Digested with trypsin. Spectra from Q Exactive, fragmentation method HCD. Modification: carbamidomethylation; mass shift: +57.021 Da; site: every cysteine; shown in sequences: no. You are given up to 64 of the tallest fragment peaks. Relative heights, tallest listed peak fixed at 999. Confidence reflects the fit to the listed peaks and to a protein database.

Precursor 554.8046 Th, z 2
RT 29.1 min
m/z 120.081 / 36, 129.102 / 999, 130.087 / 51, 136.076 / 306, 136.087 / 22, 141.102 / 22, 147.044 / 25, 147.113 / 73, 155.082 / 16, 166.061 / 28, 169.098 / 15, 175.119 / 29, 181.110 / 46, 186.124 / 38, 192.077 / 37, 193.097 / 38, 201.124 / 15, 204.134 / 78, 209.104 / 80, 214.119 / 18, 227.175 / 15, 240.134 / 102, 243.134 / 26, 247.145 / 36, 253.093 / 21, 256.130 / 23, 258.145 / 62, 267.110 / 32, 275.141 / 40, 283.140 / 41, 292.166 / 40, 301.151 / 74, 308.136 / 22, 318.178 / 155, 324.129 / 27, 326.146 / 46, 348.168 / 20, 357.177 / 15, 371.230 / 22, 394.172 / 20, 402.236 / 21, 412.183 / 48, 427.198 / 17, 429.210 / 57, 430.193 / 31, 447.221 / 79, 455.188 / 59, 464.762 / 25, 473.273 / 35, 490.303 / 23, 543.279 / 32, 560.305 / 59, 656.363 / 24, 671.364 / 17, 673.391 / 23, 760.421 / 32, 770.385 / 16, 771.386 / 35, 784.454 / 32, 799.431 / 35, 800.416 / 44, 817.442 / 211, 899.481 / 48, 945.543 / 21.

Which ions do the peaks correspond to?
129.10 [y1-H2O], 130.09 [y1-NH3], 136.08 [imm(Y)], 147.11 [y1], 186.12 [y2-H2O], 204.13 [y2], 240.13 [int. GSL-H2O], 258.15 [int. GSL], 275.14 [b2-NH3], 292.17 [b2], 301.15 [y3-NH3], 318.18 [y3], 357.18 [int. LEN], 371.23 [int. GSLL], 429.21 [y4-H2O], 430.19 [y4-NH3], 447.22 [y4], 464.76 [y9-NH3²⁺], 473.27 [y9²⁺], 543.28 [y5-NH3], 560.31 [y5], 656.36 [y6-NH3], 673.39 [y6], 760.42 [y7], 799.43 [y8-H2O], 800.42 [y8-NH3], 817.44 [y8], 945.54 [y9]

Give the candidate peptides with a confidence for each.
1. YKGSLLENGK | 99%

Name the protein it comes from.
peptidylprolyl isomerase (TDE_2391, Q73JM6), residues 241 to 250.